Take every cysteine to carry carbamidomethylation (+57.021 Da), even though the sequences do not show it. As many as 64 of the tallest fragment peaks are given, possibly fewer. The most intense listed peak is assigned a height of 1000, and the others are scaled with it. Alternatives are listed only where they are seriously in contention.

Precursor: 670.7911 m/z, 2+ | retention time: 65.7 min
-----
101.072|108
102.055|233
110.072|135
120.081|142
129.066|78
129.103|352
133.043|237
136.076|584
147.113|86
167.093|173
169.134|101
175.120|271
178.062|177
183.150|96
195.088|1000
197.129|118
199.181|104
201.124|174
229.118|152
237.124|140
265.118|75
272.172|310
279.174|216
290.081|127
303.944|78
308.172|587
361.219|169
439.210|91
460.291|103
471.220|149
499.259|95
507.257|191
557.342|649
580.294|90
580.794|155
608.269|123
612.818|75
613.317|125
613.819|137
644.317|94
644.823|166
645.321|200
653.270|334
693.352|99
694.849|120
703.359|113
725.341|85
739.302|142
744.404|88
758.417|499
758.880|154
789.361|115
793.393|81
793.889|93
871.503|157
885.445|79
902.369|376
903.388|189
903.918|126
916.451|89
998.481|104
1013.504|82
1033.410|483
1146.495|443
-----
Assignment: GHLMYMLCCR - 0.99
Modifications: only the fixed ones
Elemental formula: C55H89N17O14S4
Error: +1.4 ppm
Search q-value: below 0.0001
Protein match: Defensin, alpha, 30 (Defa30, E9QPZ2)
Observed mass: 1339.568 Da
Order not shown by the fragments: G1-H2, L7-C9
Peak identities:
-----
101.072|108 [unassigned]
102.055|233 [unassigned]
110.072|135 [H immonium]
120.081|142 [unassigned]
129.066|78 [unassigned]
129.103|352 [unassigned]
133.043|237 [C(cam) immonium]
136.076|584 [Y immonium]
147.113|86 [unassigned]
167.093|173 [a(2)]
169.134|101 [unassigned]
175.120|271 [y(1)]
178.062|177 [unassigned]
183.150|96 [unassigned]
195.088|1000 [b(2)]
197.129|118 [unassigned]
199.181|104 [unassigned]
201.124|174 [unassigned]
229.118|152 [unassigned]
237.124|140 [unassigned]
265.118|75 [unassigned]
272.172|310 [unassigned]
279.174|216 [unassigned]
290.081|127 [unassigned]
303.944|78 [unassigned]
308.172|587 [b(3)]
361.219|169 [unassigned]
439.210|91 [b(4)]
460.291|103 [unassigned]
471.220|149 [unassigned]
499.259|95 [unassigned]
507.257|191 [unassigned]
557.342|649 [unassigned]
580.294|90 [unassigned]
580.794|155 [unassigned]
608.269|123 [y(4)]
612.818|75 [unassigned]
613.317|125 [unassigned]
613.819|137 [unassigned]
644.317|94 [unassigned]
644.823|166 [unassigned]
645.321|200 [unassigned]
653.270|334 [unassigned]
693.352|99 [unassigned]
694.849|120 [unassigned]
703.359|113 [unassigned]
725.341|85 [unassigned]
739.302|142 [y(5)]
744.404|88 [unassigned]
758.417|499 [unassigned]
758.880|154 [unassigned]
789.361|115 [unassigned]
793.393|81 [unassigned]
793.889|93 [unassigned]
871.503|157 [unassigned]
885.445|79 [unassigned]
902.369|376 [y(6)]
903.388|189 [unassigned]
903.918|126 [unassigned]
916.451|89 [unassigned]
998.481|104 [unassigned]
1013.504|82 [unassigned]
1033.410|483 [y(7)]
1146.495|443 [y(8)]
-----
Likely co-fragmented peptide: IDPIKREDAGEYQCEISNPVSVR/4 at m/z 669.58, with 229.118 -> b(2), 361.219 -> y(3), 460.291 -> y(4), 557.342 -> y(5), 758.417 -> y(7), 871.503 -> y(8)

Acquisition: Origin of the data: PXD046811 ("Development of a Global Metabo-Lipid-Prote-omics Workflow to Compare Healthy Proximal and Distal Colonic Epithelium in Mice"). Sample species: Mus musculus. Sample details: genotype: wild type; health: healthy. Protein cleavage by trypsin. The mass spectrometer used was Q Exactive HF-X, with HCD as the fragmentation method.